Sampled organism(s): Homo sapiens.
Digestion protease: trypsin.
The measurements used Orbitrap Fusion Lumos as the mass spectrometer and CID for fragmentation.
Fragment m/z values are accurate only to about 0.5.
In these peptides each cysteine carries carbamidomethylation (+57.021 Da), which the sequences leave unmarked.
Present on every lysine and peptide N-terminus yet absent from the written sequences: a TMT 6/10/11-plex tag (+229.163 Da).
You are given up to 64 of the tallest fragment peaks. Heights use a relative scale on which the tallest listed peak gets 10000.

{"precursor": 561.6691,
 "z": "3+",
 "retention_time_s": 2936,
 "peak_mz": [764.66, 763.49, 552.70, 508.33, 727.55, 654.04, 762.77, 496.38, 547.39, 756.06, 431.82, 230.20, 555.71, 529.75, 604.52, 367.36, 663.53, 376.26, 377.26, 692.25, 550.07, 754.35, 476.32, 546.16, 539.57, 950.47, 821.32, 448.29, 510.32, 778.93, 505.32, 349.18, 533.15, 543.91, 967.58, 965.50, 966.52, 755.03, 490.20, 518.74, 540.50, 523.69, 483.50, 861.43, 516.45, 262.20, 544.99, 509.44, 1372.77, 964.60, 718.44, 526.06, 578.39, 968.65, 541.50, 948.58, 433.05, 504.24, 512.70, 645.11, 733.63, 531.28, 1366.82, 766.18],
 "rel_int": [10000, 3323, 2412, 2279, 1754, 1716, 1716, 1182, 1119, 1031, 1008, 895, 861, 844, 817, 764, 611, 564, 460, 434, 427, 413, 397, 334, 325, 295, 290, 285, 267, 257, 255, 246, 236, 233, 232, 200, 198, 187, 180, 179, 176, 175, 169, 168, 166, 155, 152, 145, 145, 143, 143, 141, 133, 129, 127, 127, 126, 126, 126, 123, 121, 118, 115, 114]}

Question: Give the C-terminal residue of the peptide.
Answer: Lysine (K).

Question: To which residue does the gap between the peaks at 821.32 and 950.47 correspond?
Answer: For a gap of 129.15, the match is glutamate (E), with residue mass 129.04.

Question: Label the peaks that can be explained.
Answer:
349.18 a1
367.36 y2^2
376.26 y1
431.82 y3^2
448.29 a2
476.32 b2
496.38 y4^2
555.71 parent-H2O^3
604.52 y6^2
654.04 y7^2
692.25 b4
821.32 b5
950.47 b6

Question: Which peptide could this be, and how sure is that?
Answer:
1. FVSEEEKK	0.99